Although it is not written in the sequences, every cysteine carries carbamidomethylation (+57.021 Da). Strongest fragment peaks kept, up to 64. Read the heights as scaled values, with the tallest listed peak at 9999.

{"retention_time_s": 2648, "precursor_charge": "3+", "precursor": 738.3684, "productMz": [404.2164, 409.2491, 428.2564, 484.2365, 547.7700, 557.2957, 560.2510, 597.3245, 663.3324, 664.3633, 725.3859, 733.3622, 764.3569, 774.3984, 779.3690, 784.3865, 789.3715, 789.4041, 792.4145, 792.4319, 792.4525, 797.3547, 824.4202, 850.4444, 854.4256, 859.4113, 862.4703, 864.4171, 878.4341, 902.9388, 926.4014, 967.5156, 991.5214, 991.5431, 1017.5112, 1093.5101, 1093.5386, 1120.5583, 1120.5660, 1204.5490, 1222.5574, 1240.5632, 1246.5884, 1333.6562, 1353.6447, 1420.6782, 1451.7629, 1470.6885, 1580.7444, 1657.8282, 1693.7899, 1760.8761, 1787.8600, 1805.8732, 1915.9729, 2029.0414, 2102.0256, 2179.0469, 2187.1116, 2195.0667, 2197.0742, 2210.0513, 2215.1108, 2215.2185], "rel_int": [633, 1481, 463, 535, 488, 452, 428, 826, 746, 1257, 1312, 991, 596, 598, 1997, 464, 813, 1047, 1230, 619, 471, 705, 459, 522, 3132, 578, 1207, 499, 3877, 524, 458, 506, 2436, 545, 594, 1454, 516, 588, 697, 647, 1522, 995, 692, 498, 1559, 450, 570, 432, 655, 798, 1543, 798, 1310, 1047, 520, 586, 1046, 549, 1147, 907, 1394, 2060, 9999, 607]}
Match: LGEHNIDVLEGN(deam)EQFIN(deam)AAK 0.60; LGEHNIDVLEGNEQ(deam)FIN(deam)AAK 0.25
Protein match: Trypsin (P00761)
Precursor neutral mass: 2212.083 Da
Fragment annotation for the first candidate: 404.22 is y4, 664.36 is y6, 779.37 is b7, 792.43 is y7, 850.44 is a8, 878.43 is b8, 991.52 is b9, 1093.51 is y10, 1120.57 is b10, 1204.55 is y11-H2O, 1222.56 is y11

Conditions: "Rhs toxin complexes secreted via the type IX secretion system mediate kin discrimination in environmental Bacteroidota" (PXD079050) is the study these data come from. The sample under study is from Chryseobacterium nematophagum. Sample details: material: culture supernatant (secreted proteins); time: overnight culture; extract: TCA precipitation. Protein digestion was performed with trypsin. Mass spectrometer used: timsTOF HT.